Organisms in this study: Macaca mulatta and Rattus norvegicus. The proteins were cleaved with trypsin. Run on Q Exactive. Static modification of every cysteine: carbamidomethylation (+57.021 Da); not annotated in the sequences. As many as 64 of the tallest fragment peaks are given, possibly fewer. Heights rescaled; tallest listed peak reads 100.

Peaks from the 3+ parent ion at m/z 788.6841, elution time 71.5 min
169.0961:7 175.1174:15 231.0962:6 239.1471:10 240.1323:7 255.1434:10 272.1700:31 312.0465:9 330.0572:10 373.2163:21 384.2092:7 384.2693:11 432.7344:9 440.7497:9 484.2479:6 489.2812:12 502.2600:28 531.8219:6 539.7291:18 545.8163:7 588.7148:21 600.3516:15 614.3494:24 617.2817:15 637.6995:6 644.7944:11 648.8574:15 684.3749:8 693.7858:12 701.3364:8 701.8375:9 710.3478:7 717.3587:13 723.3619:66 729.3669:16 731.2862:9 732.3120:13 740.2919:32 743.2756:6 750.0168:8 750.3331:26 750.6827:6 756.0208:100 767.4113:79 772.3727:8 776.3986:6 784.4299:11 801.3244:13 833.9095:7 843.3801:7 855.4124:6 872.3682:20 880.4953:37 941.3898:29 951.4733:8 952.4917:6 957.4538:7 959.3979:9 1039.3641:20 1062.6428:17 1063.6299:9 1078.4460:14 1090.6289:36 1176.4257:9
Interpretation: VRKPGGGDLPLHS[Phospho]AS[Phospho]DDETPR
Chance of being right: 99%
Mods: phosphorylation on S13 and phosphorylation on S15 | Backbone bonds with an ion: 12 of 20 | Neutral mass: 2363.030 Da
Peaks accounted for:
175.1174,y1
231.0962,internal ET
239.1471,b2-NH3
255.1434,y2-NH3
272.1700,y2
373.2163,y3
384.2092,b8^2+
384.2693,b3
440.7497,b9^2+
484.2479,y4-H2O
489.2812,b10^2+
502.2600,y4
545.8163,b11^2+
588.7148,y10-H3PO4^2+
614.3494,b12^2+
617.2817,y5
637.6995,y10^2+
648.8574,b13-H3PO4^2+
684.3749,b14-H3PO4^2+
693.7858,y12-H3PO4^2+
732.3120,y6
750.3331,y13-H3PO4^2+
756.0208,prec-H3PO4^3+
767.4113,b8
801.3244,y7-H3PO4
872.3682,y8-H3PO4
880.4953,b9
1039.3641,y9-H3PO4
1090.6289,b11
1176.4257,y10-H3PO4